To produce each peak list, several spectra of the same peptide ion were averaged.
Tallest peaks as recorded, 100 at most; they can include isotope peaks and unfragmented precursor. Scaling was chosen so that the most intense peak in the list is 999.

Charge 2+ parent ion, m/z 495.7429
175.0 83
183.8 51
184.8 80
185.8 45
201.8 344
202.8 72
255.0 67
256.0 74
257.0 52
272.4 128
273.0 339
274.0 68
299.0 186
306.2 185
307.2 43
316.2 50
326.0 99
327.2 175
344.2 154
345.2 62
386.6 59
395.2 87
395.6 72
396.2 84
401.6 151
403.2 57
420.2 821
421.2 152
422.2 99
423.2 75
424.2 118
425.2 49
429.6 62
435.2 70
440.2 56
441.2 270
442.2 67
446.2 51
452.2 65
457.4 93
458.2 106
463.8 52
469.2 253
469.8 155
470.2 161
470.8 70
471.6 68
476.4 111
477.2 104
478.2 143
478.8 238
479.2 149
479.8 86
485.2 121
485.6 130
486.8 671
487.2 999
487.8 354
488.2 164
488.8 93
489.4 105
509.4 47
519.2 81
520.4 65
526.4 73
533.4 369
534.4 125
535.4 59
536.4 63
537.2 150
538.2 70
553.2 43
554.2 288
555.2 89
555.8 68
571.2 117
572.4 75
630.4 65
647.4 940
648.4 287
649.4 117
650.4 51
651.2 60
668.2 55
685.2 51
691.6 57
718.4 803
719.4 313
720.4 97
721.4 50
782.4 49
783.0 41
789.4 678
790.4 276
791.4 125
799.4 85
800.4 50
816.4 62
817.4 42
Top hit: SNAANLNMR, probability 0.99
Modified residues: none
Elemental formula: C38H67N15O14S
Calculated mass: 989.4713 Da
Explained intensity: 49%
Cleavages seen: 7 of 8
Order not fixed by the main ion series: S1-N2
Peaks accounted for: 175.0 is y1, 306.2 is y2, 420.2 is y3, 533.4 is y4, 647.4 is y5, 718.4 is y6, 789.4 is y7, 395.2 is y7++, 273.0 is b3, 344.2 is b4, 458.2 is b5, 816.4 is b8, 403.2 is y3-NH3, 327.2 is b4-NH3, 440.2 is b5-H2O, 441.2 is b5-NH3, 799.4 is b8-NH3, 487.2 is precursor-H2O++, 421.2 is y3 isotope, 442.2 is b5-NH3 isotope, 534.4 is y4 isotope, 648.4 is y5 isotope, 719.4 is y6 isotope, 790.4 is y7 isotope, 800.4 is b8-NH3 isotope, 817.4 is b8 isotope

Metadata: Species: Danio rerio. Fragmented using CID. Expect fragment mass errors of up to 0.5 m/z.